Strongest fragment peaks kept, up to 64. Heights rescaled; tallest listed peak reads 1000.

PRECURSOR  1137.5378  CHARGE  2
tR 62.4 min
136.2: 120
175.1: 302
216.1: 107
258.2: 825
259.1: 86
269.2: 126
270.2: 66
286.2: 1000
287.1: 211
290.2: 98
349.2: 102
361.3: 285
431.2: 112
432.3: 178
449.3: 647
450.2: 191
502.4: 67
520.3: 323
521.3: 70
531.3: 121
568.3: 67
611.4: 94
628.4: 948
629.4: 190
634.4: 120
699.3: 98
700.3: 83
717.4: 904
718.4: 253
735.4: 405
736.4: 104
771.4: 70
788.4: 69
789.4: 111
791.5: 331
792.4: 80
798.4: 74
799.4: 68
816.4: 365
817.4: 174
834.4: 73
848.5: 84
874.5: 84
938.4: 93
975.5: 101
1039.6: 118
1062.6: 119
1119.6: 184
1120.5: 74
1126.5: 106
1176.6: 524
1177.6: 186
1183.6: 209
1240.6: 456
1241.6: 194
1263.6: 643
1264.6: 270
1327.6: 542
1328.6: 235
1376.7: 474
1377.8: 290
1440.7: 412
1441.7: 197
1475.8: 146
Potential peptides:
* (cam)-DLYANTVLSGGSTM(ox)YPGIADR	0.60
* D(cam)LYANTVLSGGSTM(ox)YPGIADR	0.10
The peaks do not settle the modification site.
Observed mass: 2273.061 Da
Fragment assignments for the leading candidate:
136.2: imm. Y
175.1: y1
258.2: a2
269.2: b2-NH3
286.2: b2
290.2: y2
361.3: y3
431.2: b3-H2O
432.3: b3-NH3
449.3: b3
450.2: b3 M+1
502.4: b4-H2O
520.3: b4
521.3: b4 M+1
531.3: y5
611.4: y6-NH3
628.4: y6
629.4: y6 M+1
634.4: b5
717.4: b6-H2O
735.4: b6
736.4: b6 M+1
791.5: y7
792.4: y7 M+1
816.4: b7-H2O
834.4: b7
938.4: y8
1039.6: y9
1126.5: y10
1183.6: y11
1240.6: y12
1241.6: y12 M+1
1327.6: y13
1328.6: y13 M+1
1440.7: y14
1441.7: y14 M+1

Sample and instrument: The sample was sourced from Exaiptasia diaphana. Sample details: material: host tissue fraction (symbionts removed). The peptides come from proteins digested with trypsin. Instrument = Orbitrap Fusion Lumos; fragmentation = HCD. Fragments were measured at unit resolution, so match them within 0.5 m/z.